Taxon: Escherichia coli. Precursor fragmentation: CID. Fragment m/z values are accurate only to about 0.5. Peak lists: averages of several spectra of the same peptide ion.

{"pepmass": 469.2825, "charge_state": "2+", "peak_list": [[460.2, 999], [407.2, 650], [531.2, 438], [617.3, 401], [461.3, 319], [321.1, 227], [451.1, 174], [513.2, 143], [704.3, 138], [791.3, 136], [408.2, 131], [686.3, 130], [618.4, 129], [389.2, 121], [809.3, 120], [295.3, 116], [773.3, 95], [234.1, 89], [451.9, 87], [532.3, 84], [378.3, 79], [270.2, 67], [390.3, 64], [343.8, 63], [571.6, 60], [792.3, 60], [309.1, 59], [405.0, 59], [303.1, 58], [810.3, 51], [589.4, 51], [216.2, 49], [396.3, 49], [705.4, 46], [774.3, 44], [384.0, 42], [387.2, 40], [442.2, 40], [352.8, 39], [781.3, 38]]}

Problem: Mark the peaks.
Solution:
y2 +SK: 234.1
y3 +S: 321.1
y5 +PL: 531.2
y7 +LH: 781.3
b2 +RL: 270.2
b3 +H: 407.2
b5 +PL: 617.3
b6 +S: 704.3
b7 +S: 791.3
y3-H2O: 303.1
y5-H2O: 513.2
b3-H2O: 389.2
b6-H2O: 686.3
b7-H2O: 773.3
a5: 589.4
parent-H2O++: 460.2
b3 13C: 408.2
y5 13C: 532.3
b5 13C: 618.4
b6 13C: 705.4
b7 13C: 792.3

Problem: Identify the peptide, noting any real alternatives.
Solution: RLHPLSSK
P(correct): 0.99

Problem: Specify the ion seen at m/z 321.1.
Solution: The ion observed at m/z 321.1 is y3. It represents the last 3 residues (SSK), charge 1+.

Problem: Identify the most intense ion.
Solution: m/z 460.2, ion parent-H2O++, the whole peptide after loss of water.

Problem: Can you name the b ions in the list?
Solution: b2, b3, b5, b6 and b7.

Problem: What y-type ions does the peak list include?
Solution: y2, y3, y5 and y7.